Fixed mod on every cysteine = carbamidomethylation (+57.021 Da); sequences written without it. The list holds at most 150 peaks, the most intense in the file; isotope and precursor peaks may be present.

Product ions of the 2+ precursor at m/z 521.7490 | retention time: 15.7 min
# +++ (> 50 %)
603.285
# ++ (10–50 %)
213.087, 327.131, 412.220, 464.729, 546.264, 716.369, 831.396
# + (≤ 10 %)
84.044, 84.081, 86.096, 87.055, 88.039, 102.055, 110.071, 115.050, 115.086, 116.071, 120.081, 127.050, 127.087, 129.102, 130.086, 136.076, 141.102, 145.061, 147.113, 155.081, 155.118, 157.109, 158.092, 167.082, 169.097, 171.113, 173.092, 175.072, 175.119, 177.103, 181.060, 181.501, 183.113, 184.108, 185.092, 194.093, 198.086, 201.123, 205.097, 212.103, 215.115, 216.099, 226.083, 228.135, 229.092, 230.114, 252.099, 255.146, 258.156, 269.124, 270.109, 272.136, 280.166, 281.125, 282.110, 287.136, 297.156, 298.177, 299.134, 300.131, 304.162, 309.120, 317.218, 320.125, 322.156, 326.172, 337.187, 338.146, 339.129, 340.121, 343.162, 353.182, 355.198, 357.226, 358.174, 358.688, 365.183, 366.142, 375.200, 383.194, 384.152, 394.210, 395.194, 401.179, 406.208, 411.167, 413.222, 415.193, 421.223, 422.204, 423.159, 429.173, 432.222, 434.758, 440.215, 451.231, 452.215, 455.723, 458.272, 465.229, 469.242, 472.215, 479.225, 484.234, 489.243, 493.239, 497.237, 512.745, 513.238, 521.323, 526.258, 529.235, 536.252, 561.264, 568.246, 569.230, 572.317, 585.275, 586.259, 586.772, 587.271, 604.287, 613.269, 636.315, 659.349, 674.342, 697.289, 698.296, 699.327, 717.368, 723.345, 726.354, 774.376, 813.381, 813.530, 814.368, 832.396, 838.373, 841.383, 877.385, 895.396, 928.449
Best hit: GGPDIGGGGAER
How sure: secure, 99%
Error: -0.5 ppm; Protein: Inactive ATP-dependent zinc metalloprotease FTSHI 4 (KIW84_051984, A0A9D4WMH4); Protein positions: 412-423; Measured neutral mass: 1041.483 Da; Residues the ladder does not order: none
Assigned peaks: 603.29 = y7, 213.09 = internal-PD, 327.13 = b4, 716.37 = y8, 412.22 = a5, 546.26 = y6, 464.73 = y10++, 831.40 = y9, 440.22 = b5, 270.11 = internal-GPD, 175.12 = y1, 489.24 = y5, 309.12 = b4-H2O, 586.26 = y7-NH3, 326.17 = internal-PDI, 212.10 = b3, 185.09 = internal-PD-CO, 422.20 = b5-H2O, 512.75 = parent-H2O++, 455.72 = y10-H2O++, 432.22 = y4, 86.10 = L/I immonium, 469.24 = a6, 604.29 = y7 isotope, 287.14 = y2-NH3, 585.28 = y7-H2O, 383.19 = internal-GPDI, 497.24 = b6, 479.23 = b6-H2O, 127.09 = internal-GP-CO, 87.06 = a2, 493.24 = y11++, 484.23 = y11-H2O++, 928.45 = y10, 343.16 = internal-DIGG, 813.38 = y9-H2O, 155.08 = internal-GP, 529.24 = y6-NH3, 304.16 = y2, 84.04 = E-H2O immonium, 184.11 = a3, 102.06 = E immonium, 814.37 = y9-NH3, 536.25 = b7-H2O, 465.23 = y10++ isotope, 228.14 = internal-IGG, 375.20 = y3, 358.17 = y3-NH3, 158.09 = y1-NH3, 115.05 = b2, 358.69 = y8++, 472.22 = y5-NH3, 513.24 = parent-NH3++, 171.11 = internal-IG, 413.22 = a5 isotope, 415.19 = y4-NH3, 299.13 = a4, 157.11 = y1-H2O, 229.09 = internal-GGGG, 717.37 = y8 isotope, 832.40 = y9 isotope, 88.04 = D immonium, 194.09 = b3-H2O

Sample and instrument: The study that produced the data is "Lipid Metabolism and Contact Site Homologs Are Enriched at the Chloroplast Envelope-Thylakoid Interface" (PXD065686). Species sampled: Lathyrus oleraceus. Recorded for this sample: material: chloroplast membrane fraction; extract: sucrose gradient membrane fraction, in-gel tryptic digest. Digested with trypsin. Measured on Orbitrap Eclipse.